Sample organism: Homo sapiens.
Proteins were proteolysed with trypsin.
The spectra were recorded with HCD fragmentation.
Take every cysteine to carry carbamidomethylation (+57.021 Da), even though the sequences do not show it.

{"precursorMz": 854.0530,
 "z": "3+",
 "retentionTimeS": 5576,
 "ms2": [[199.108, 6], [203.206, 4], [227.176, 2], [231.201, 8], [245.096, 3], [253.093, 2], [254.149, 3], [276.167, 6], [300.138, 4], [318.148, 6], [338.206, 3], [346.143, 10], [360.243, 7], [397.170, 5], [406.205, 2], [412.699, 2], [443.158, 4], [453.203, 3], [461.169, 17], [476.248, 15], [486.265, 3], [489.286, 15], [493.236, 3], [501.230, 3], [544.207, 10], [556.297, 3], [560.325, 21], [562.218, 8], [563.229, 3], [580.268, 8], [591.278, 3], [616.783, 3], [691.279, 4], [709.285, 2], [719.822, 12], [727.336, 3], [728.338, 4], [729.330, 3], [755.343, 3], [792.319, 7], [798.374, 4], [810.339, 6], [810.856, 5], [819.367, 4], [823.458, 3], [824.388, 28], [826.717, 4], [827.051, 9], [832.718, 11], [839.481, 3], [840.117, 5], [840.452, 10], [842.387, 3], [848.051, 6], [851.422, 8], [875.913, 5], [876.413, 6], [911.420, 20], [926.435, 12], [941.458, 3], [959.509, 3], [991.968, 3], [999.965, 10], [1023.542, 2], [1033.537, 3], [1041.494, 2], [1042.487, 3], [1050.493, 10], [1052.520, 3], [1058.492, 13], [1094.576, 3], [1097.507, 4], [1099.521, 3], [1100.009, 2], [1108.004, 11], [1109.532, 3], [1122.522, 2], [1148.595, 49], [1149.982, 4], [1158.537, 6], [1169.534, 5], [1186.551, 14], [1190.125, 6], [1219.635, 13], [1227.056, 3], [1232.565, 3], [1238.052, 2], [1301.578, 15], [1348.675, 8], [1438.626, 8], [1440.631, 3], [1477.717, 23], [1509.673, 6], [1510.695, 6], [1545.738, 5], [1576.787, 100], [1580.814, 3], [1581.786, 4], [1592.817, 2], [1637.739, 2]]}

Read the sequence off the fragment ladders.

The precursor ion at m/z 854.0530 carries charge 3+, so its neutral mass is 2559.137 Da.

y ions in order from the C-terminus, measured from water plus a proton (19.018):
y? 406.205: +387.187 = a gap (residues unknown)
y? 493.236: +87.031 = S
y? 580.268: +87.032 = S
y? 727.336: +147.068 = F
y? 824.388: +97.052 = P
y? 911.420: +87.032 = S
y? 1058.492: +147.072 = F
y? 1186.551: +128.059 = Q
y? 1301.578: +115.027 = D
y? 1438.626: +137.048 = H
y? 1509.673: +71.047 = A
y? 1637.739: +128.066 = Q
Difference between MH+ and the last y ion: 922.41 = a gap (residues unknown)

In the b series, reading runs from the N-terminus and begins at a proton (1.007):
b2 245.096: +244.089 = a mass that would fit D + E, or M(+15.99) + P
b3 346.143: +101.047 = T
b4 461.169: +115.026 = D
b5 562.218: +101.049 = T
b6 709.285: +147.067 = F
b7 810.339: +101.054 = T
b? 1122.522: +312.183 = possibly R + R

Given the precursor mass, the b ion at 810.339 and the y ion at 1637.739 break bonds that are 113.07 apart: L/I

These steps get as far as [244.089]TDTFTLQAHDQFSPFSS[387.187], leaving the gaps open. I and L are not distinguished.

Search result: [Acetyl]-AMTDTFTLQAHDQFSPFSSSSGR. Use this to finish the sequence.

The gap of 244.089 is [Acetyl]-AM, calculated 244.088.
The gap of 387.187 is SSGR, calculated 387.187.
Whole peptide: calculated 2559.134 Da, measured 2559.137.

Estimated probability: 99%
Peaks accounted for: 245.096 is b(2) | 318.148 is a(3) | 346.143 is b(3) | 406.205 is y(4) | 412.699 is y(8) 2+ | 443.158 is b(4)-H2O | 461.169 is b(4) | 493.236 is y(5) | 544.207 is b(5)-H2O | 562.218 is b(5) | 580.268 is y(6) | 691.279 is b(6)-H2O | 709.285 is b(6) | 719.822 is y(13) 2+ | 727.336 is y(7) | 755.343 is y(14) 2+ | 792.319 is b(7)-H2O | 810.339 is b(7) | 810.856 is y(15)-NH3 2+ | 819.367 is y(15) 2+ | 824.388 is y(8) | 848.051 is precursor-H2O 3+ | 875.913 is y(16) 2+ | 876.413 is y(16) 2+ M+1 | 911.420 is y(9) | 926.435 is y(17) 2+ | 999.965 is y(18) 2+ | 1041.494 is y(19)-H2O 2+ | 1050.493 is y(19) 2+ | 1058.492 is y(10) | 1108.004 is y(20) 2+ | 1122.522 is b(10) | 1158.537 is y(21) 2+ | 1169.534 is y(11)-NH3 | 1186.551 is y(11) | 1301.578 is y(12) | 1438.626 is y(13) | 1509.673 is y(14) | 1637.739 is y(15)